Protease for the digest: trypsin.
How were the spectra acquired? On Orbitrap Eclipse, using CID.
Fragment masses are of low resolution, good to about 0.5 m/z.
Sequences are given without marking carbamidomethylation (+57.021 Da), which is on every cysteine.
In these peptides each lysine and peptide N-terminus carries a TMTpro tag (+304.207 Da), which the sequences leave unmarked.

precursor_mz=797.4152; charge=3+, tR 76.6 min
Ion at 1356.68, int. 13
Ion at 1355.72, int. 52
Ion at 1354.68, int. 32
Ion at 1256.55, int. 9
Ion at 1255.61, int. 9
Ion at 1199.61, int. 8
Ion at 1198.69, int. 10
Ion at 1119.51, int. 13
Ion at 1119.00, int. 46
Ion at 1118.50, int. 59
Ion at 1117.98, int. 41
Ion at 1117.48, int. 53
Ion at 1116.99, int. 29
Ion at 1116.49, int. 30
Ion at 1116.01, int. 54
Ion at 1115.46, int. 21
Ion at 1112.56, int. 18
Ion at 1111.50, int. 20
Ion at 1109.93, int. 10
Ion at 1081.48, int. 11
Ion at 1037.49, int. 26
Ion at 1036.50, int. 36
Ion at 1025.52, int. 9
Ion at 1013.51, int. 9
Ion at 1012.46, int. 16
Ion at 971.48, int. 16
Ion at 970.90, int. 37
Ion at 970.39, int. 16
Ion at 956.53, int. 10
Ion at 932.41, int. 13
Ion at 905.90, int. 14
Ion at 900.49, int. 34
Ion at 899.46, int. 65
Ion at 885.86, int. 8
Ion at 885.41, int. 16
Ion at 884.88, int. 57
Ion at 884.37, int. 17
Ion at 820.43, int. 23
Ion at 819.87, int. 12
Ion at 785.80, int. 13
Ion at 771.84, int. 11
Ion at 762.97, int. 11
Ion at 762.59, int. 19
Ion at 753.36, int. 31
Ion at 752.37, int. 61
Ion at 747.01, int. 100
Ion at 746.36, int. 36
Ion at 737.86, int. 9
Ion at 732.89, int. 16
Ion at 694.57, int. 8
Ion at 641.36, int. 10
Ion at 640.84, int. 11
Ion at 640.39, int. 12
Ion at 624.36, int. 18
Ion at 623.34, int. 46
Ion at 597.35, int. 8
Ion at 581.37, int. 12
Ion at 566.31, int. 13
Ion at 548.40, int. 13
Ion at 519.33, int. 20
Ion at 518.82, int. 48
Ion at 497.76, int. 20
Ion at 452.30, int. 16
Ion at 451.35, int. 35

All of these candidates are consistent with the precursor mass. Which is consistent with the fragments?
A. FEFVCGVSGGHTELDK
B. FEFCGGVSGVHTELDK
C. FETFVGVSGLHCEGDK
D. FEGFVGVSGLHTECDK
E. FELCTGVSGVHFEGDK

E, sequence FELCTGVSGVHFEGDK.

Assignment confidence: 0.99
Peak annotations: 899.46 is y5; 752.37 is y4; 884.88 is b13^2; 518.82 is y6^2; 623.34 is y3; 970.90 is b15^2; 746.36 is b11^2; 1036.50 is y6; 451.35 is y1; 900.49 is y5 isotope; 1354.68 is b10; 753.36 is y4 isotope; 1037.49 is y6 isotope; 1111.50 is b7; 624.36 is y3 isotope; 1012.46 is b6; 905.90 is y14^2; 566.31 is y2; 581.37 is b2; 640.39 is y9^2; 819.87 is b12^2; 1198.69 is b8; 1255.61 is b9; 1256.55 is b9 isotope; 1013.51 is b6 isotope; 1199.61 is b8 isotope; 694.57 is b3